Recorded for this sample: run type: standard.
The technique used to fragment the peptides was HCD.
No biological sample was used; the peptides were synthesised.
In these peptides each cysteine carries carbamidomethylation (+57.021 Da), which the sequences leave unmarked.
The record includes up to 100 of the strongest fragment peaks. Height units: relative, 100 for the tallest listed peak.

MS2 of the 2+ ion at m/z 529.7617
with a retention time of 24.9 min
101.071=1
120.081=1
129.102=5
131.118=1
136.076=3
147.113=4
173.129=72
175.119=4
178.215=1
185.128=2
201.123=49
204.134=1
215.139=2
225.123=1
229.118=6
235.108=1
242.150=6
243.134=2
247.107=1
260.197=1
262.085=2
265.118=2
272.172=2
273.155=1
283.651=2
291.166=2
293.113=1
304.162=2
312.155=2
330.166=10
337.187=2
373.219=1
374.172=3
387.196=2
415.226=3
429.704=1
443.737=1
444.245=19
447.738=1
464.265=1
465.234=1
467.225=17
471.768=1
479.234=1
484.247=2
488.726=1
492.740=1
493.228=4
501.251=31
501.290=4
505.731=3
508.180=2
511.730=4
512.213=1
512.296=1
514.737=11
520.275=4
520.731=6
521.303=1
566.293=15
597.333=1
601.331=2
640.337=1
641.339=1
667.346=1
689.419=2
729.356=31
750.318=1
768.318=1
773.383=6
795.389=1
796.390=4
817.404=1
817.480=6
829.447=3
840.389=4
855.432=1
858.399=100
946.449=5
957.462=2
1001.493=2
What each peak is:
* 175.12 = y1 +R
* 304.16 = y2 +E
* 467.23 = y3 +Y
* 566.29 = y4 +V
* 283.65 = y4²⁺
* 729.36 = y5 +Y
* 858.40 = y6 +E
* 429.70 = y6²⁺
* 957.46 = y7 +V
* 479.23 = y7²⁺
* 201.12 = b2 +TV
* 330.17 = b3 +E
* 493.23 = b4 +Y
* 840.39 = y6-H2O
* 312.16 = b3-H2O
* 173.13 = a2
* 465.23 = a4
* 229.12 = internal-VE
* 265.12 = internal-EY-CO
* 293.11 = internal-EY
* 136.08 = Imm-Y
Peptide: TVEYVYER
Confidence: 0.99
Not ruled out: none close
Modifications: none | Molecular formula: C48H71N11O16 | Monoisotopic mass: 1057.5080 Da | Cleavages seen: 7 of 7 | Neutral mass: 1057.509 Da | Order not shown by the fragments: none